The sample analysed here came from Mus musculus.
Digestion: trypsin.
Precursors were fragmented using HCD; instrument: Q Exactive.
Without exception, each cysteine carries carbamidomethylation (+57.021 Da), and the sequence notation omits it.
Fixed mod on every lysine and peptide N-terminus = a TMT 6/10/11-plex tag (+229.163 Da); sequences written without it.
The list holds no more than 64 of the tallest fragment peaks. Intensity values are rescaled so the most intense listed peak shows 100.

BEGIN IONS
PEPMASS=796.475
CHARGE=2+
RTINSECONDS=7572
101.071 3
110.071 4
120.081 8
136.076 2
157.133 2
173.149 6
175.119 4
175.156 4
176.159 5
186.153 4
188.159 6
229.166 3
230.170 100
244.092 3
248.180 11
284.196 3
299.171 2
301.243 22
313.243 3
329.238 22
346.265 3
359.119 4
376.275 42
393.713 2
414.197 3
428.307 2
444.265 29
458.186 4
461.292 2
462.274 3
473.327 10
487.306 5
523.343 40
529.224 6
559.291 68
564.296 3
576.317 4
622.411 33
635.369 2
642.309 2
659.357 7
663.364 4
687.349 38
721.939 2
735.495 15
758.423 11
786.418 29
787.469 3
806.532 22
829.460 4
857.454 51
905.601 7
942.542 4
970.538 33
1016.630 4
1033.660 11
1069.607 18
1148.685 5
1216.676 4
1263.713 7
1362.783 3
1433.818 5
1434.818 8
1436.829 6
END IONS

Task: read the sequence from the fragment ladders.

For precursor m/z 796.475 and charge 2+: neutral mass 1590.935 Da.

y-ion series, C-terminus onward, starting at 19.018 (water plus a proton):
y1 376.275: +357.257 = K(+229.16)
y2 523.343: +147.068 = F
y3 622.411: +99.068 = V
y4 735.495: +113.084 = L/I
y5 806.532: +71.037 = A
y6 905.601: +99.069 = V
y7 1033.660: +128.059 = Q
y8 1148.685: +115.025 = D
y9 1263.713: +115.028 = D
Spacing between the final y ion and MH+: 328.23 = V with the terminal +229.16

Reading from the N-terminal end, the b series starts at a proton (1.007):
b1 329.238: +328.231 = V with the terminal +229.16
b2 444.265: +115.027 = D
b3 559.291: +115.026 = D
b4 687.349: +128.058 = Q
b5 786.418: +99.069 = V
b6 857.454: +71.036 = A
b7 970.538: +113.084 = L/I
b8 1069.607: +99.069 = V
b9 1216.676: +147.069 = F
Whole peptide (MH+, less water) minus the last b ion: 357.26 = K(+229.16)

Peptide matched to the spectrum: VDDQVAIVFK, computed mass 1590.939 Da. The masses do not tell L from I, so that choice is not read from the ladders.

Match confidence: high, 99%
Ions assigned: cleaved tag 230.170, b3 559.291, b6 857.454, y1 376.275, y2 523.343, b4 687.349, y3 622.411, b7 970.538, b5 786.418, b2 444.265, y5 806.532, b1 329.238, a1 301.243, b8 1069.607, y4 735.495, a5 758.423, y7 1033.660, imm. F 120.081, a4 659.357, y9 1263.713, y6 905.601, y8 1148.685, b9 1216.676, a6 829.460, DDQV internal 458.186, DDQ internal 359.119, a7 942.542, y7-NH3 1016.630, DQVA internal 414.197, imm. Q 101.071, VAI internal 284.196, DQ internal 244.092, parent-H2O^2+ 787.469, QVA internal 299.171